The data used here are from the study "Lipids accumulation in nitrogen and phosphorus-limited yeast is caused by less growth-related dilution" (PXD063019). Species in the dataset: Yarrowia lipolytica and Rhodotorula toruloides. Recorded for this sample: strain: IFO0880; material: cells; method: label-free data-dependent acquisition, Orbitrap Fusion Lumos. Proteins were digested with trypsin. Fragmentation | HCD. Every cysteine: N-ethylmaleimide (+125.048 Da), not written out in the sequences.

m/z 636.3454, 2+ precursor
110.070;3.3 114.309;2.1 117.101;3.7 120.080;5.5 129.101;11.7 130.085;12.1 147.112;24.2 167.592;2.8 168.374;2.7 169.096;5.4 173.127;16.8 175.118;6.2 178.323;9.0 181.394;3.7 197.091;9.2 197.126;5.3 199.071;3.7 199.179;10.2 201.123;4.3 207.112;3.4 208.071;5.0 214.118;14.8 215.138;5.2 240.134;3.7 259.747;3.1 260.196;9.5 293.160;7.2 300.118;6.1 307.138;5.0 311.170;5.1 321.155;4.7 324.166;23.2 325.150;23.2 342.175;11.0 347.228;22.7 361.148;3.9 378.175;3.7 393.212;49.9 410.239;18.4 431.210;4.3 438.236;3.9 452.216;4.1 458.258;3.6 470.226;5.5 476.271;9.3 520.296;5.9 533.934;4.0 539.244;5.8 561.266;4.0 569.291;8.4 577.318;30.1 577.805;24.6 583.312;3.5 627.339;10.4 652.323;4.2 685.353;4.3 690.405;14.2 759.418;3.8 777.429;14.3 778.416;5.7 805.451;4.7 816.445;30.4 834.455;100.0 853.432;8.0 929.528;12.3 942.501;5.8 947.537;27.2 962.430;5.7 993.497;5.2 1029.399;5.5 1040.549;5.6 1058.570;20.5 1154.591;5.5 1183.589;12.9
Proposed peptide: VNQ[-17.0265]IGSITESIK 75%
Precursor neutral mass: 1270.676 Da
Annotation:
- 129.10: y1-H2O
- 130.09: y1-NH3
- 147.11: y1
- 173.13: internal SI-CO
- 197.09: b2-NH3
- 197.13: internal IT-H2O
- 201.12: internal SI
- 214.12: b2
- 215.14: internal IT
- 260.20: y2
- 307.14: b3-H2O
- 325.15: b3
- 347.23: y3
- 410.24: a4
- 431.21: internal SITE
- 438.24: b4
- 458.26: y4-H2O
- 476.27: y4
- 577.32: y5
- 577.81: y11-H2O 2+
- 627.34: p-H2O 2+
- 690.41: y6
- 759.42: y7-H2O
- 777.43: y7
- 778.42: b8-H2O
- 816.45: y8-H2O
- 834.46: y8
- 929.53: y9-H2O
- 947.54: y9
- 1040.55: y10-H2O
- 1058.57: y10
- 1154.59: y11-H2O